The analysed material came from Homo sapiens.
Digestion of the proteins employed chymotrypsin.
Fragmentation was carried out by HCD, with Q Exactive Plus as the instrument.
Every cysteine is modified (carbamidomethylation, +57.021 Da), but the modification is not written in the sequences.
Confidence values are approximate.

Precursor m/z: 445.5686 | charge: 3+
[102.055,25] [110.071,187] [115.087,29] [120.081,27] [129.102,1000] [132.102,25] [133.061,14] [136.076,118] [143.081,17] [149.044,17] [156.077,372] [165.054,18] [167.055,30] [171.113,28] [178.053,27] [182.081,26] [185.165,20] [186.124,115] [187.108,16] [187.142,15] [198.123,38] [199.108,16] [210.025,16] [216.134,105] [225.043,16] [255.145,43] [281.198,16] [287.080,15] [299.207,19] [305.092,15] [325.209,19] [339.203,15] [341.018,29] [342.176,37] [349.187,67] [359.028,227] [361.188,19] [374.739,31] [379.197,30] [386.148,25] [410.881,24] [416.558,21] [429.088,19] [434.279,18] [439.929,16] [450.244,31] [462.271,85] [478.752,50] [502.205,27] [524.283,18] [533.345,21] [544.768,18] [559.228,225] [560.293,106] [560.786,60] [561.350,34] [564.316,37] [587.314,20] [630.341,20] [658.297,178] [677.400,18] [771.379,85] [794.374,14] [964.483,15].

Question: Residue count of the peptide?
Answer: Residues: 12.

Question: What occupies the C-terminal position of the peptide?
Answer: Histidine, symbol H.

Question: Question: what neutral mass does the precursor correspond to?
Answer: That works out to 1333.684 Da: (m/z − 1.00728) × 3.

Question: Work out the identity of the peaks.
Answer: 110.071 -> H immonium | 136.076 -> Y immonium | 156.077 -> y1 | 186.124 -> internal GK | 187.108 -> internal SV | 198.123 -> b2-H2O | 199.108 -> b2-NH3 | 216.134 -> b2 | 255.145 -> y2 | 287.080 -> internal GCS-H2O | 299.207 -> internal GKI | 305.092 -> internal GCS | 339.203 -> b6^2+ | 342.176 -> y3 | 349.187 -> internal KYG | 361.188 -> b3-H2O | 379.197 -> b3 | 416.558 -> y11^3+ | 450.244 -> y8^2+ | 462.271 -> internal YGKI | 478.752 -> y9^2+ | 502.205 -> y4 | 559.228 -> y5 | 564.316 -> b5 | 658.297 -> y6 | 677.400 -> b6 | 771.379 -> y7

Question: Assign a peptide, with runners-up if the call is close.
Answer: SKYGKIVGCSVH
Confidence in the match: 0.99